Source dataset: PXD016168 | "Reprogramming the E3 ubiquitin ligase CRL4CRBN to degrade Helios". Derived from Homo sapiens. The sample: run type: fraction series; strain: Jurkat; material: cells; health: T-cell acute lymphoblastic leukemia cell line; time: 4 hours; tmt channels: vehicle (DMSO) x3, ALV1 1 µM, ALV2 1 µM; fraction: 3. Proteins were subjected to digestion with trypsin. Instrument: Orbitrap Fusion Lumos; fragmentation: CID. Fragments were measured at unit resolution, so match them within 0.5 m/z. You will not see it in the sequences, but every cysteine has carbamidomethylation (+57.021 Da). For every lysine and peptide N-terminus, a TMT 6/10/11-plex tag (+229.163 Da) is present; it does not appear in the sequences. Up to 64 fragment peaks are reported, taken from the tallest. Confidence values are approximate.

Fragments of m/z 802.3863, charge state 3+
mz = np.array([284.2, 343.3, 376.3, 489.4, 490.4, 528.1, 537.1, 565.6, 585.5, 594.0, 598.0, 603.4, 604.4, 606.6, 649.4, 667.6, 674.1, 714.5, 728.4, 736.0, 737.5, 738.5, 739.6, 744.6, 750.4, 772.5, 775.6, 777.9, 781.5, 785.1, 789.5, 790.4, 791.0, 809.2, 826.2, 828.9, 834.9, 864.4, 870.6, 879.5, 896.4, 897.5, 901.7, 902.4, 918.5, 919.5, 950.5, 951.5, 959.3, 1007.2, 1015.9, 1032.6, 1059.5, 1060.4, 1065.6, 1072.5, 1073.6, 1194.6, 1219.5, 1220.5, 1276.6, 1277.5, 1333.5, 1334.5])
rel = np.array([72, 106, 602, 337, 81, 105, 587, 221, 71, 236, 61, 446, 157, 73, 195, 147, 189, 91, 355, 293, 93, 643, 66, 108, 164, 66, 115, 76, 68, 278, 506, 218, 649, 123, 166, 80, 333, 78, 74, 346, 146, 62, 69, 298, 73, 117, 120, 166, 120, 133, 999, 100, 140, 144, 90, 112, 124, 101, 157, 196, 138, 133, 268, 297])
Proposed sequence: QQSYCYCGGPGEWNLK
Estimated probability: 0.99
Modifications: only the fixed ones | Elemental formula: C100[13C]8H159N25[15N]2O31S2 | Calculated monoisotopic mass: 2404.1346 Da | Explained intensity: 49% | Bond coverage: 10 of 15 | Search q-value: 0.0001
Ions assigned:
b15++ 1015.9
y1 376.3
y7++ 537.1
y4 789.5
y3 603.4
y2 489.4
b9 1333.5
y9++ 594.0
y8++ 565.6
y4 isotope 790.4
y10++ 674.1
y14-H2O++ 951.5
b7 1219.5
y3 isotope 604.4
b9++ 667.6
b5 896.4
b6 1059.5
b8 1276.6
b8 isotope 1277.5
y7 1072.5
b11++ 744.6
y2 isotope 490.4
y5 918.5
y4-NH3 772.5
b5 isotope 897.5